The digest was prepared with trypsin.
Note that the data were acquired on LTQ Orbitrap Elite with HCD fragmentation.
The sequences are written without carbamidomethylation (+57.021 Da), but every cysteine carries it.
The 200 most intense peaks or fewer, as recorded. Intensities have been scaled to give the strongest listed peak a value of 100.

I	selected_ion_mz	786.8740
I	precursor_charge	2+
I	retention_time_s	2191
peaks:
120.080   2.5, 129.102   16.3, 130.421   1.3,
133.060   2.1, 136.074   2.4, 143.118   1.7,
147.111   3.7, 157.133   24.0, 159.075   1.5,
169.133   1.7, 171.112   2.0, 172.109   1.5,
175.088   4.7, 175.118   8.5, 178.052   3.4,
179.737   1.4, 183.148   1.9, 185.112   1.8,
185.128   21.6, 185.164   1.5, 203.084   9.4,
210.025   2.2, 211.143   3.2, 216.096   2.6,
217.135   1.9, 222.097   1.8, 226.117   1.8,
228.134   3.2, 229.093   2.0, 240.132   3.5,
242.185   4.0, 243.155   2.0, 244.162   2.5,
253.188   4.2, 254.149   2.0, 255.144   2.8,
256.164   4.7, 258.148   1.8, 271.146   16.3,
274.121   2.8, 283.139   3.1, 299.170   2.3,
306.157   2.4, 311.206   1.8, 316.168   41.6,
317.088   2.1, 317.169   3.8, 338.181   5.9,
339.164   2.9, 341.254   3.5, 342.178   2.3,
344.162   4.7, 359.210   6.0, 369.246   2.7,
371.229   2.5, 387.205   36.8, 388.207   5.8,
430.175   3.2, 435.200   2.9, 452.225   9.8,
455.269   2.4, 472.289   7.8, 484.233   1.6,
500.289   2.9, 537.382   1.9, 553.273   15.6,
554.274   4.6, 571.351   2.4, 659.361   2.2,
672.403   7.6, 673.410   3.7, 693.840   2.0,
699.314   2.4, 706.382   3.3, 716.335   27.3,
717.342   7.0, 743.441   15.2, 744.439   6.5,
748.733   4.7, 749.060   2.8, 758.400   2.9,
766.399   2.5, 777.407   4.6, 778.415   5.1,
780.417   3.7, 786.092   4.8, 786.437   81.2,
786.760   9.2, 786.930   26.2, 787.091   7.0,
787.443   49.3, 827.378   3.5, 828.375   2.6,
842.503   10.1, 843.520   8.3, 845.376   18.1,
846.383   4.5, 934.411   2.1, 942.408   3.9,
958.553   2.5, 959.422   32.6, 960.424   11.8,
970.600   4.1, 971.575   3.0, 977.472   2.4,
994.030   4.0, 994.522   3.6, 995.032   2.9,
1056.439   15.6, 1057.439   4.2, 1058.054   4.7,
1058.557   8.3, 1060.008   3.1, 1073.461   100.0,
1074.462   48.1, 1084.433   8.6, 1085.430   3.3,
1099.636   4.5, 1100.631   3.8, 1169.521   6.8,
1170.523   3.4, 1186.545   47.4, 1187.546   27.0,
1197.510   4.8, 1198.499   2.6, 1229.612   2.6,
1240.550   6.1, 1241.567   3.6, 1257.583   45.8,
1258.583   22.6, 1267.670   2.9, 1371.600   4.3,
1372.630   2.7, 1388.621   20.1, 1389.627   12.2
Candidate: ALMAINNEYTNYR (high, 99%)
Chemical formula: C68H105N19O22S
Precursor error: -4.3 ppm
Explained intensity: 58%
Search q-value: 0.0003
Observed mass: 1571.733 Da
Residues the ladder does not order: A1-L2
Fragment ions:
m/z 175.118: y1
m/z 338.181: y2
m/z 452.225: y3
m/z 553.273: y4
m/z 716.335: y5
m/z 845.376: y6
m/z 959.422: y7
m/z 1073.461: y8
m/z 1186.545: y9
m/z 1257.583: y10
m/z 1388.621: y11
m/z 185.128: b2
m/z 316.168: b3
m/z 387.205: b4
m/z 500.289: b5
m/z 435.200: y3-NH3
m/z 699.314: y5-NH3
m/z 1056.439: y8-NH3
m/z 1169.521: y9-NH3
m/z 1240.550: y10-NH3
m/z 1371.600: y11-NH3
m/z 157.133: a2
m/z 359.210: a4
m/z 175.088: MA-CO internal
m/z 203.084: MA internal
m/z 216.096: TN internal
m/z 228.134: IN internal
m/z 229.093: NN internal
m/z 299.170: AIN internal
m/z 342.178: INN internal
m/z 136.074: Y immonium
m/z 317.169: b3 13C
m/z 388.207: b4 13C
m/z 554.274: y4 13C
m/z 717.342: y5 13C
m/z 846.383: y6 13C
m/z 960.424: y7 13C
m/z 1057.439: y8-NH3 13C
m/z 1074.462: y8 13C
m/z 1170.523: y9-NH3 13C
m/z 1187.546: y9 13C
m/z 1258.583: y10 13C
m/z 1389.627: y11 13C